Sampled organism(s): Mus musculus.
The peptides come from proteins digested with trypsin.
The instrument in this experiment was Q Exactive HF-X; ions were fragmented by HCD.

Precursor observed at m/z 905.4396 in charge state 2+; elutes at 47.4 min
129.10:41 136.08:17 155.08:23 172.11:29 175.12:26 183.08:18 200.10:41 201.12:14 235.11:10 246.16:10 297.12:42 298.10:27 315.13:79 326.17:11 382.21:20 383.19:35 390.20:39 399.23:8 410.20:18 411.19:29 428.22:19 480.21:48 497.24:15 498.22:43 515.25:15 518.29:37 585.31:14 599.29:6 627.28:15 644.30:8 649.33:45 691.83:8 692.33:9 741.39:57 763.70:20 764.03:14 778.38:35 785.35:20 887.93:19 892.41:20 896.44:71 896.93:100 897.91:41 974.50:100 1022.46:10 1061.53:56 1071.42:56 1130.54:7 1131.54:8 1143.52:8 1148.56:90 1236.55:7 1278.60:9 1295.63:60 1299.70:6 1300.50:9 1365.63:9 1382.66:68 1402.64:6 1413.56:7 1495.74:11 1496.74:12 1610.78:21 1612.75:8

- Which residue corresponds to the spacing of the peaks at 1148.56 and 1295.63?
  Here the gap is 147.07, a match for phenylalanine (F) with its residue mass of 147.07.

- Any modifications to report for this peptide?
  No, none.

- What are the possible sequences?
  1. QADLSFSSPVEMKNEK: confident, 99%

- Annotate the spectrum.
  896.93,prec-NH3++
974.50,y8
1148.56,y10
315.13,b3
896.44,prec-H2O++
1382.66,y12
1295.63,y11
1061.53,y9
649.33,y5
498.22,b5-NH3
297.12,b3-H2O
129.10,y1-H2O
200.10,b2
390.20,y3
518.29,y4
778.38,y6
411.19,b4-NH3
172.11,a2
298.10,b3-NH3
1610.78,y14
428.22,b4
410.20,b4-H2O
183.08,b2-NH3
497.24,b5-H2O
515.25,b5
201.12,int. LS
1496.74,y13 isotope
326.17,int. PVE
1495.74,y13
235.11,int. SF
1365.63,y12-NH3
692.33,y12++ isotope
1278.60,y11-NH3
691.83,y12++
1131.54,y10-NH3
1143.52,b11-H2O

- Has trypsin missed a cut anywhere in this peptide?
  missed=1; after K13.

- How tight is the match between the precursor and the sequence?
  With a calculated m/z of 905.4380, the error comes to +1.8 ppm.

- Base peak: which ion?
  That's prec-NH3++ at m/z 896.93, in other words the whole peptide after loss of ammonia.

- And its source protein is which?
  Heterogeneous nuclear ribonucleoproteins C1/C2 (Hnrnpc, Q9Z204), residues 225 to 240.